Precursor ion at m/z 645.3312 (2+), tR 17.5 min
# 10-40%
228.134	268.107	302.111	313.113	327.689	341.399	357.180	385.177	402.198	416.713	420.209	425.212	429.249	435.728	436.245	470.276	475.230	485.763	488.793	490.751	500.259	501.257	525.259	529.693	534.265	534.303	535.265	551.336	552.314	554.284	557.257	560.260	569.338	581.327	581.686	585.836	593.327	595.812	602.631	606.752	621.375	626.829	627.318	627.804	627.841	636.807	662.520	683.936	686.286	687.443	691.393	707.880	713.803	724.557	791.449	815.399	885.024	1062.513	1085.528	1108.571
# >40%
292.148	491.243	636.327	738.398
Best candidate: QVNKVWDQSSV (prob. 0.98)
Mods: none
Elemental formula: C56H88N16O19
Error: +5.2 ppm
Backbone bonds with an ion: 6 of 10
Source protein: Citron Rho-interacting kinase (Cit, P49025)
Position in protein: 2045-2055
Taxon: Mus musculus
Neutral mass: 1288.648 Da
Stretches of unproven order: Q1-V2, N3-K4, W6-D7, S10-V11
Interpreted peaks: 636.33 prec-H2O^2+, 738.40 b6-NH3, 491.24 b8-NH3^2+, 292.15 y3, 552.31 b5-NH3, 569.34 b5, 1062.51 y9, 228.13 b2, 534.27 b9-H2O^2+, 490.75 b8-H2O^2+, 402.20 y4-H2O, 435.73 b7^2+, 1085.53 b9, 551.34 b5-H2O, 470.28 b4, 420.21 y4, 636.81 prec-NH3^2+

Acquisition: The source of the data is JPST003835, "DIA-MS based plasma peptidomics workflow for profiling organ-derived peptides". The material is from Mus musculus. The sample: material: cerebellum; extract: endogenous peptide extract. The peptides under study were measured in the absence of a protease digestion step. Data were collected on timsTOF HT.